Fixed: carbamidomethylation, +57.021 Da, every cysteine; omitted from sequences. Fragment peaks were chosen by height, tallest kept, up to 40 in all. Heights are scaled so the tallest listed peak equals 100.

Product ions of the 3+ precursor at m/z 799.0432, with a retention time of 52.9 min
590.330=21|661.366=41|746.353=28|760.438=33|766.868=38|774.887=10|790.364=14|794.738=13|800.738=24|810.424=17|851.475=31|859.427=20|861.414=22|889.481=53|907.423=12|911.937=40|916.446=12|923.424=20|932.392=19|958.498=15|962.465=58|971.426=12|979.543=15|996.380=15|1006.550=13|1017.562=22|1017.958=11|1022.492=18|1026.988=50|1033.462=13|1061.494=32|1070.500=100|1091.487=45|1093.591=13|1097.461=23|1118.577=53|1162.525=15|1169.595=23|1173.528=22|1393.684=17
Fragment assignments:
590.330  y6+
661.366  y7+ +A
760.438  y8+ +V
889.481  y9+ +E
1017.562  y10+ +K
861.414  y16++
911.937  y17++ +T
962.465  y18++ +T
1026.988  y19++ +E
1070.500  y20++ +S
746.353  y21+++ +P
932.392  b9+
1017.958  y19-H2O++
1061.494  y20-H2O++
Putative peptide: SAPSETTEEDETTKEVAGSAVTR (0.99)
Modified residues: none | Molecular formula: C96H159N27O44 | Share of listed intensity explained: 50% | Cleavages seen: 12 of 22 | From protein: DNA-binding protein HU, putative (BN1205_068750, B9Q8C4) | Peptide ends: one end was not made by the enzyme | Order taken from the database: S1-A2, D10-T13, G18-R23

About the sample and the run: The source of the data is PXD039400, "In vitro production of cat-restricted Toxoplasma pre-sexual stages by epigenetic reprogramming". Species in the dataset: Homo sapiens and Toxoplasma gondii RH. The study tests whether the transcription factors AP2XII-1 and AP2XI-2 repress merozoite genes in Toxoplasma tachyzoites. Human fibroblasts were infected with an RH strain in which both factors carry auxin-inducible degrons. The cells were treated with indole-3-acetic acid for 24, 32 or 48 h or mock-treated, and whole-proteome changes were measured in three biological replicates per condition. Sample conditions: strain: RH AP2XII-1 mAID / AP2XI-2 mAID; material: infected human foreskin fibroblast cells; genotype: AP2XII-1 and AP2XI-2 conditional double knockdown (auxin-inducible degron); treatment: indole-3-acetic acid (AP2 depletion); time: 48 h; medium: DMEM with 10% fetal bovine serum. The proteins were cleaved with trypsin. Instrument used: Q Exactive HF.